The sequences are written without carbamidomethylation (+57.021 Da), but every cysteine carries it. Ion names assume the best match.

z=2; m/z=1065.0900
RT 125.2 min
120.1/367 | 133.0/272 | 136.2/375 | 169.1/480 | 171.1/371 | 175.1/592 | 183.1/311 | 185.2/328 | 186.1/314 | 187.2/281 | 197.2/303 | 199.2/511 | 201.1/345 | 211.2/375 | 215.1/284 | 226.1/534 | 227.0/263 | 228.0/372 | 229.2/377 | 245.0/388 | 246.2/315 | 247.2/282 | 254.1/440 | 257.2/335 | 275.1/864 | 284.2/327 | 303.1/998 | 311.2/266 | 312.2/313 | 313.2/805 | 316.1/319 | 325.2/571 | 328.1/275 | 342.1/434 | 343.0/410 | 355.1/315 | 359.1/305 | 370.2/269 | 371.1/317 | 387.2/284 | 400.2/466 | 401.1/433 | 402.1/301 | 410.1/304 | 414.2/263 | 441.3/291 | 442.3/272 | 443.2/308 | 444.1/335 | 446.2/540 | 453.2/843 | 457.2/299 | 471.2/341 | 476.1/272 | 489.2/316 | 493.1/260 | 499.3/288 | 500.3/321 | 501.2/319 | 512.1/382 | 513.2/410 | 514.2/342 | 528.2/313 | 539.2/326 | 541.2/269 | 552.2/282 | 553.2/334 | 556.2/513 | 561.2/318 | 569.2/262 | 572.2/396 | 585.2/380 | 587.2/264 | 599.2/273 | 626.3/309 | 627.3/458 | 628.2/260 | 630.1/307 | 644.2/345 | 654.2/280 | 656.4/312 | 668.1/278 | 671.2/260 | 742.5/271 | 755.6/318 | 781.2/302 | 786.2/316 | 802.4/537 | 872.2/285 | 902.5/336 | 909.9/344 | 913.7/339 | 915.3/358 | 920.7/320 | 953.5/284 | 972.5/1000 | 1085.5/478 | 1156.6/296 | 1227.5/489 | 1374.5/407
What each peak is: 120.1: F immonium; 175.1: y1; 275.1: a2; 303.1: b2; 359.1: y3; 400.2: b3; 446.2: y4; 499.3: b4; 556.2: b5; 561.2: y5; 599.2: a6; 627.3: b6; 802.4: y8; 902.5: b8; 915.3: y9; 972.5: y10; 1085.5: y11; 1156.6: y12; 1227.5: y13
Putative peptide: [Delta:H(2)C(2)]-LYPVGAQFAALGLGAIDSLAR (0.90)
Intensity explained: 25%
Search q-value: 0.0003
Protein match: Putative virion structural protein 14 (SPN3US_0147, G5DEP0)
Position in protein: 231-251

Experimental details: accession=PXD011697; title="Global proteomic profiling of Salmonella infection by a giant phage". The sample analysed here came from Salmonella phage SPN3US. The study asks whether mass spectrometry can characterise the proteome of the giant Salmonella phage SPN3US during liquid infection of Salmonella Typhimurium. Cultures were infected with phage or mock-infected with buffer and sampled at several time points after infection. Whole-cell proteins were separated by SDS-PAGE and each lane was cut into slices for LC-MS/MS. Sample details: material: cells; medium: M9CA medium with glucose. Proteins were cut into peptides with trypsin. Acquisition instrument: Orbitrap Fusion Lumos. The fragment scans are low resolution (about ±0.5 m/z).